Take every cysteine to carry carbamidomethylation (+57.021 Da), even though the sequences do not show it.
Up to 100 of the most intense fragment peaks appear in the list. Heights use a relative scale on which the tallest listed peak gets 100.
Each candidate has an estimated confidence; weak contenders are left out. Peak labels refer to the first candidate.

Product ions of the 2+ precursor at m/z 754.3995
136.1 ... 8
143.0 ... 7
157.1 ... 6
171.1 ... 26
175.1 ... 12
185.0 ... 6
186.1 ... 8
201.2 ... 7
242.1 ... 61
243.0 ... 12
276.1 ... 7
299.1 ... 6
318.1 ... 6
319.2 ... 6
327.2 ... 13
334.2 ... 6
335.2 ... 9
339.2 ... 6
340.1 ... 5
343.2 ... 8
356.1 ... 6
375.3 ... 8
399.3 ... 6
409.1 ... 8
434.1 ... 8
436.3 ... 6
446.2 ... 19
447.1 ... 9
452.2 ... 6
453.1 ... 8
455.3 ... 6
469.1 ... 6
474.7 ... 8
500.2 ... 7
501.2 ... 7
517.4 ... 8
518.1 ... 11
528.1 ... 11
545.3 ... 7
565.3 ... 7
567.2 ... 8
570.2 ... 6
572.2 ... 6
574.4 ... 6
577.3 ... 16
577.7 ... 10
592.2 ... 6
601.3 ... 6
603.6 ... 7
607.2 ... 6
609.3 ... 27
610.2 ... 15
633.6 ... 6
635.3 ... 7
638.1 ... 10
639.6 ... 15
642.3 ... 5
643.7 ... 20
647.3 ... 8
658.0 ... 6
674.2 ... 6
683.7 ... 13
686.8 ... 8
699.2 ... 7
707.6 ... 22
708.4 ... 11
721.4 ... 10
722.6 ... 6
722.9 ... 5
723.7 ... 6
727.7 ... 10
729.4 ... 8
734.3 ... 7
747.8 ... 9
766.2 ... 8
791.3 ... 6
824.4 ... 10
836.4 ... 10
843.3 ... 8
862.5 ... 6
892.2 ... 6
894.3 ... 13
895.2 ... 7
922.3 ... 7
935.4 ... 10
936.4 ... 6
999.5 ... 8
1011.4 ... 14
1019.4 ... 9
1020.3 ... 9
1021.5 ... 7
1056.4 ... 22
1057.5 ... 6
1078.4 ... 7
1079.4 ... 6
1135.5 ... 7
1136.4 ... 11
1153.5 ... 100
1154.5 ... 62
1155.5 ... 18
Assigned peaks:
- 175.1: y1 +R
- 609.3: y5
- 836.4: y7 +QV
- 999.5: y8 +Y
- 500.2: y8++
- 1056.4: y9 +G
- 1153.5: y10 +P
- 577.3: y10++
- 171.1: b2 +AV
- 242.1: b3 +A
- 452.2: b5 +IP
- 157.1: y1-H2O
- 592.2: y5-NH3
- 1135.5: y10-H2O
- 143.0: a2
- 327.2: a4
- 136.1: immonium Y
- 1057.5: y9 iso1
- 1154.5: y10 iso1
Top hit: AVAIPGYQVPYSSR - near certain, 99%
Mods: none; Theoretical neutral mass: 1506.7831 Da; Precursor error: +0.9 ppm; Explained intensity: 38%; Taxon: Trichodesmium erythraeum; Order taken from the database: A1-V2, Q8-V9, P10-S13

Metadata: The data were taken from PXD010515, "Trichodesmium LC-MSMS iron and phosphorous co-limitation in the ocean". Sample source (organism): Trichodesmium erythraeum IMS101. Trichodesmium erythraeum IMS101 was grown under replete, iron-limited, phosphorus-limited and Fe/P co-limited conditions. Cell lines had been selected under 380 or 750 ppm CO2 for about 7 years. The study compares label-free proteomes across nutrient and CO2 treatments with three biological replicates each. Sample details: strain: IMS101. Enzymatic digestion was performed using trypsin. What were the spectra measured on? Orbitrap Fusion. Fragments were measured at unit resolution, so match them within 0.5 m/z.